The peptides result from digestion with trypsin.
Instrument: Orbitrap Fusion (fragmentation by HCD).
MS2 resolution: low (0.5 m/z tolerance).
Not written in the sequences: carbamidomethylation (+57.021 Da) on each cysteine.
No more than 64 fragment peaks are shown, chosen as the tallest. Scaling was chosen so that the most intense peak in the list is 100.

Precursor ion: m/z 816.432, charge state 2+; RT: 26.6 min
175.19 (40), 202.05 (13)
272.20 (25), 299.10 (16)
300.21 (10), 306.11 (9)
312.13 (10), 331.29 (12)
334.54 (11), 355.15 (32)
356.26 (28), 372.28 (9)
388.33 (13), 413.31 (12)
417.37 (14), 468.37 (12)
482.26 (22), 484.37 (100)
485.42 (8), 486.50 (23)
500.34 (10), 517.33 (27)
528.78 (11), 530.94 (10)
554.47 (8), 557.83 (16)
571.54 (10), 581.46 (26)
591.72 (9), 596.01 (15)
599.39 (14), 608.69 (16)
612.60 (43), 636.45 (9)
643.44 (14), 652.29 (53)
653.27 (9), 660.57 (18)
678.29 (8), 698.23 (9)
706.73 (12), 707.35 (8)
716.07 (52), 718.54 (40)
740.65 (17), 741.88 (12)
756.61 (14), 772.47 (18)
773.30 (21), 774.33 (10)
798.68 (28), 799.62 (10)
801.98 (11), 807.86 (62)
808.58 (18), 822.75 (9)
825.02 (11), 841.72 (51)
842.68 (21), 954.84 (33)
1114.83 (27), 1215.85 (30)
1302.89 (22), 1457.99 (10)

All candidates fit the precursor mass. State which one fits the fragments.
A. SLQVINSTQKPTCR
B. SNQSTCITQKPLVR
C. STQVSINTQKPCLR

The answer is SNQSTCITQKPLVR, option B.

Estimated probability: 99%
Identified fragments:
y4: 484.37
p-H2O++: 807.86
y11++: 652.29
y12++: 716.07
y7: 841.72
y5: 612.60
y1: 175.19
y8: 954.84
y10: 1215.85
y9: 1114.83
y11: 1302.89
y13++: 773.30
y7 iso1: 842.68
y6: 740.65
y10++: 608.69
b4: 417.37
b5-H2O: 500.34
b13: 1457.99
b6: 678.29
y4 iso1: 485.42